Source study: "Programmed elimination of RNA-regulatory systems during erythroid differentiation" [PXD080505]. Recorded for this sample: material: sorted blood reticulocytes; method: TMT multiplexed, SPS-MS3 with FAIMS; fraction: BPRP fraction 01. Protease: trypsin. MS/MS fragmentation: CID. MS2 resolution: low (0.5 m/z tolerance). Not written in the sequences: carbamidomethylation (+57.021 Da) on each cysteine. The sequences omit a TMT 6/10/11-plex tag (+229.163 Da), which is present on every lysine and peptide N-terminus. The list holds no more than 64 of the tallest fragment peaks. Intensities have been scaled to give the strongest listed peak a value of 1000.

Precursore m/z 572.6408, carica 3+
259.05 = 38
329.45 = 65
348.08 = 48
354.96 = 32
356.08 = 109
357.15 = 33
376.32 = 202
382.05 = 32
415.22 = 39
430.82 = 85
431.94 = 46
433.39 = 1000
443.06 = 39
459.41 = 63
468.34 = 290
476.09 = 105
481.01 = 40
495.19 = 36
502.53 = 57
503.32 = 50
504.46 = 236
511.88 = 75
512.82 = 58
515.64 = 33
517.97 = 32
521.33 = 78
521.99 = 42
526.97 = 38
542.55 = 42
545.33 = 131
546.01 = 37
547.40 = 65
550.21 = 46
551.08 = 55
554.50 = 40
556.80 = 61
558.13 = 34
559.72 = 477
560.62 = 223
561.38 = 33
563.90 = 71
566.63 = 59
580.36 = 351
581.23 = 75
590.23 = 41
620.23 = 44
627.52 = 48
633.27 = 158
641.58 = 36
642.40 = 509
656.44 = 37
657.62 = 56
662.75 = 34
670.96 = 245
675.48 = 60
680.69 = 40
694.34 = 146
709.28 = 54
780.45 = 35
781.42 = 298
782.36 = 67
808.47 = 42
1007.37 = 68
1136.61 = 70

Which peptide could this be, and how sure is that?
VFAM(ox)SPEEFGK
Probability correct: 0.99

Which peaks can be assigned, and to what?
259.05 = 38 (none)
329.45 = 65 (b1)
348.08 = 48 (none)
354.96 = 32 (none)
356.08 = 109 (none)
357.15 = 33 (none)
376.32 = 202 (y1)
382.05 = 32 (none)
415.22 = 39 (none)
430.82 = 85 (b6-H2O²⁺)
431.94 = 46 (none)
433.39 = 1000 (y2)
443.06 = 39 (none)
459.41 = 63 (none)
468.34 = 290 (y6²⁺)
476.09 = 105 (b2)
481.01 = 40 (none)
495.19 = 36 (none)
502.53 = 57 (none)
503.32 = 50 (none)
504.46 = 236 (b7²⁺)
511.88 = 75 (y7²⁺)
512.82 = 58 (none)
515.64 = 33 (none)
517.97 = 32 (none)
521.33 = 78 (none)
521.99 = 42 (none)
526.97 = 38 (none)
542.55 = 42 (none)
545.33 = 131 (none)
546.01 = 37 (none)
547.40 = 65 (b3)
550.21 = 46 (none)
551.08 = 55 (none)
554.50 = 40 (none)
556.80 = 61 (none)
558.13 = 34 (none)
559.72 = 477 (b8-H2O²⁺)
560.62 = 223 (none)
561.38 = 33 (none)
563.90 = 71 (none)
566.63 = 59 (none)
580.36 = 351 (y3)
581.23 = 75 (y3+i)
590.23 = 41 (none)
620.23 = 44 (none)
627.52 = 48 (none)
633.27 = 158 (b9-H2O²⁺)
641.58 = 36 (none)
642.40 = 509 (b9²⁺)
656.44 = 37 (none)
657.62 = 56 (none)
662.75 = 34 (none)
670.96 = 245 (b10²⁺)
675.48 = 60 (none)
680.69 = 40 (none)
694.34 = 146 (b4 or y10²⁺)
709.28 = 54 (none)
780.45 = 35 (none)
781.42 = 298 (b5)
782.36 = 67 (b5+i)
808.47 = 42 (none)
1007.37 = 68 (none)
1136.61 = 70 (b8)

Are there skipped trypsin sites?
Zero.

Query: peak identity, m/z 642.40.
That peak, m/z 642.40, is b9²⁺: the first 9 residues (VFAMSPEEF), charge 2+.

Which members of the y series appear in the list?
y1, y2, y3, y6 and y7.